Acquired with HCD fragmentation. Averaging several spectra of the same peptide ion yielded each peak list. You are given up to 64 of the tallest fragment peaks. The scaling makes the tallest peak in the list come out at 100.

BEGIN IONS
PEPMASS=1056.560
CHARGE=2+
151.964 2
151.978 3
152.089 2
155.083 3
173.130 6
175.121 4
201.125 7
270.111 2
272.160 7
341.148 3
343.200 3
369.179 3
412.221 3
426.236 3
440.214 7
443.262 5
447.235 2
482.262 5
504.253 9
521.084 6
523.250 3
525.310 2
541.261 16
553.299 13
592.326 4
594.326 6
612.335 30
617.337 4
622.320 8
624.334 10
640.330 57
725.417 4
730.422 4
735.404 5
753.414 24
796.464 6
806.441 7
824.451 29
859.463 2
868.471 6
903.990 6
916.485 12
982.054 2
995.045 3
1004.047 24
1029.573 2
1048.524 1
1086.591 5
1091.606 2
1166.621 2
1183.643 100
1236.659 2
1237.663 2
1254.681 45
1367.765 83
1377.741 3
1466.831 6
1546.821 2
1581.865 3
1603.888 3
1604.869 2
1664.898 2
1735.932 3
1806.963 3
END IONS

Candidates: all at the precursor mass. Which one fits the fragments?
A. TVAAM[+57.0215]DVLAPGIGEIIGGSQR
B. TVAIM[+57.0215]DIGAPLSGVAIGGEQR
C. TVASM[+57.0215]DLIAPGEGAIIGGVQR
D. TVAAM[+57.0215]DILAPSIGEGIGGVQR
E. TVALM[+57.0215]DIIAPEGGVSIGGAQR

TVAAM[+57.0215]DVLAPGIGEIIGGSQR, labeled A. The matched b and y ions number 18 for A, 7 for B, 3 for C, 6 for D and 3 for E.

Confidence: very high, 98%
Identified fragments: [(1183.64, "y12"), (1367.77, "y14"), (1254.68, "y13"), (916.49, "y9"), (504.25, "y5"), (201.13, "b2"), (272.16, "b3"), (173.13, "a2"), (1466.83, "y15"), (1086.59, "y11"), (617.34, "y6"), (730.42, "y7"), (175.12, "y1"), (592.33, "y12^2"), (155.08, "internal-PG"), (1581.87, "y16"), (343.20, "b4"), (1029.57, "y10"), (1166.62, "y12-17"), (447.24, "y4"), (1237.66, "y13-17"), (859.46, "y8")]